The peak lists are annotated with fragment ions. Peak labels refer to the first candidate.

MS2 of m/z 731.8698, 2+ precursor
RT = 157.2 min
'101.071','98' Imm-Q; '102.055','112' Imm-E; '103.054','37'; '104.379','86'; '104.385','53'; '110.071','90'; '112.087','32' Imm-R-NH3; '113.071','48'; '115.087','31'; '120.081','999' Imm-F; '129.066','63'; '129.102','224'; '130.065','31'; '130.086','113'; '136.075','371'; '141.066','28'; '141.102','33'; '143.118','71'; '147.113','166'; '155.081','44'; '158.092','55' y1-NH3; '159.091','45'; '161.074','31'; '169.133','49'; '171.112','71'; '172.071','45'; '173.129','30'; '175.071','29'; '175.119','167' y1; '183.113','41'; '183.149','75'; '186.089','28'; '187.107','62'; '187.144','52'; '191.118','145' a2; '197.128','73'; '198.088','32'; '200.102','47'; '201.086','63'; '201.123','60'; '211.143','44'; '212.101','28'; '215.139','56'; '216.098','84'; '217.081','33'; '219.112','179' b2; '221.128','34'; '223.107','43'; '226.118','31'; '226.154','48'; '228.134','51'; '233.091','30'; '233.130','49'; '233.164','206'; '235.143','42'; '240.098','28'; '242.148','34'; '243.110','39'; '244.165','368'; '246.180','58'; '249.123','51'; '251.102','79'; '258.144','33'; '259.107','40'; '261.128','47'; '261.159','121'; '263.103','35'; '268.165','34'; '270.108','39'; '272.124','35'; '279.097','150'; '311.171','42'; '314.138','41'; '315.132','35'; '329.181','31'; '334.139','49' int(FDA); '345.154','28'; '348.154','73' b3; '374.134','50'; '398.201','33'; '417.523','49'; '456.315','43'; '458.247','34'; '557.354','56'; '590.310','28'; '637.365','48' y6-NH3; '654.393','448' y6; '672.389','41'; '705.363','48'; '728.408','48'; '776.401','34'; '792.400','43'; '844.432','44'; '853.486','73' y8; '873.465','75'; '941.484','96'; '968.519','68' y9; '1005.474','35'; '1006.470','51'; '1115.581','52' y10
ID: FAEFDAQPPATLR
Est. probability: 99%
Precursor error: -0.1 ppm
Cleavages seen: 6 of 12
Protein match: Propionate 3-nitronate monooxygenase (L490_1019, A0ABR4RBT9)
Organism: Bordetella bronchiseptica
Observed mass: 1461.725 Da

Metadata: Origin (species): Bordetella bronchiseptica. Sample conditions: material: cells; medium: Stainer-Scholte medium. Digestion: trypsin. Mass spectrometer used: Q Exactive.